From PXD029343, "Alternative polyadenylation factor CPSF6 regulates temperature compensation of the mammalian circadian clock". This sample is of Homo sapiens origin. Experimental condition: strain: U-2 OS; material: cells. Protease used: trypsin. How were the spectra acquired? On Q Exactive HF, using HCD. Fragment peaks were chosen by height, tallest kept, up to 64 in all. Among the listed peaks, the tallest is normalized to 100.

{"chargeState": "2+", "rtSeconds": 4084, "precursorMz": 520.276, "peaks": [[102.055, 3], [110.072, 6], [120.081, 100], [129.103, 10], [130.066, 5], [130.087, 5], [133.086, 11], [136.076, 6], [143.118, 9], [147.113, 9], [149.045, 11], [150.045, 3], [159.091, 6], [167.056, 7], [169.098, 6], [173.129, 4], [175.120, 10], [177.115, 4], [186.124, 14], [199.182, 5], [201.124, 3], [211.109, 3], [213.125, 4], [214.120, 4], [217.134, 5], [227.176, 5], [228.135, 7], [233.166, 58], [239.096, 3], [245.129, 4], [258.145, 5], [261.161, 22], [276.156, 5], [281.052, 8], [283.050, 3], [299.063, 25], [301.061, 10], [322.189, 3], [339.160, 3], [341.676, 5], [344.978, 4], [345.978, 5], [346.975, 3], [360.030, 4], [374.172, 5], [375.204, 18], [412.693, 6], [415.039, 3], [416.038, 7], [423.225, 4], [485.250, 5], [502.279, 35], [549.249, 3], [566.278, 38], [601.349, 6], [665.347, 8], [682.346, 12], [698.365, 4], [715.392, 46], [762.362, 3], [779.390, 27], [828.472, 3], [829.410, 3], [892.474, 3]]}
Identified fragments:
175.120 → y1
322.189 → y2
566.278 → y4
665.347 → y5
779.390 → y6
892.474 → y7
261.161 → b2
375.204 → b3
502.279 → y4-64
549.249 → y4-17
601.349 → y5-64
715.392 → y6-64
762.362 → y6-17
828.472 → y7-64
233.166 → a2
186.124 → int(NV-28)
214.120 → int(NV)
228.135 → int(LN)
120.081 → immonium F
Putative peptide: FLNVPM[Oxidation]FR (almost certain)
Intensity explained: 61% | Backbone bonds with an ion: 6 of 7 | Organism: Homo sapiens